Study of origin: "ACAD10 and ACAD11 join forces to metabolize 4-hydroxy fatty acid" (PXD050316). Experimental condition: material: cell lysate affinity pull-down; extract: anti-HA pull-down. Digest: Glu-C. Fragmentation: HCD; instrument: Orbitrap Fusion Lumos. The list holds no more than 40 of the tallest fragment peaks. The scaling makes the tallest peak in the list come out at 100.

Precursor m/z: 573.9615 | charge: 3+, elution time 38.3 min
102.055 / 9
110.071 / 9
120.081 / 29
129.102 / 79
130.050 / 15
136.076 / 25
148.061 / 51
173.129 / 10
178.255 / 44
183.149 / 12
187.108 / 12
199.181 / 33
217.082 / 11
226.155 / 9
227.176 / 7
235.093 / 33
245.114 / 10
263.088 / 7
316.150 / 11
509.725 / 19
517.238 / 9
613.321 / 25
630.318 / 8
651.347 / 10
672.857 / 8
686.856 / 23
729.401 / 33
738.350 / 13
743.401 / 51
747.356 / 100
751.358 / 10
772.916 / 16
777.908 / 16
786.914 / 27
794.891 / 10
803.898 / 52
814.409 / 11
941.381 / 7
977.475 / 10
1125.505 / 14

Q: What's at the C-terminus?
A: Glutamate, E.

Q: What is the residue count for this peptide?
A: Number of residues: 14.

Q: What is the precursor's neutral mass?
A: 1718.863 Da, obtained as 3 × (m/z − 1.00728).

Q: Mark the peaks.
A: 148.06 y1 +E, 235.09 y2 +S, 651.35 y5 +RFL, 814.41 y6 +Y, 977.48 y7 +Y, 747.36 y12(2+), 803.90 y13(2+) +L, 227.18 b2 +LL, 743.40 b7, 613.32 b10(2+) +YYR, 686.86 b11(2+) +F, 786.91 b13(2+) +LS, 130.05 y1-H2O, 217.08 y2-H2O, 738.35 y12-H2O(2+), 794.89 y13-H2O(2+), 777.91 b13-H2O(2+), 199.18 a2, 102.06 immonium E, 120.08 immonium F, 136.08 immonium Y

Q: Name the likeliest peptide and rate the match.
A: LLTRSGDYYRFLSE (near certain)

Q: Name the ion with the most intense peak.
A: m/z 747.356: y12(2+), the last 12 residues (TRSGDYYRFLSE), charge 2+.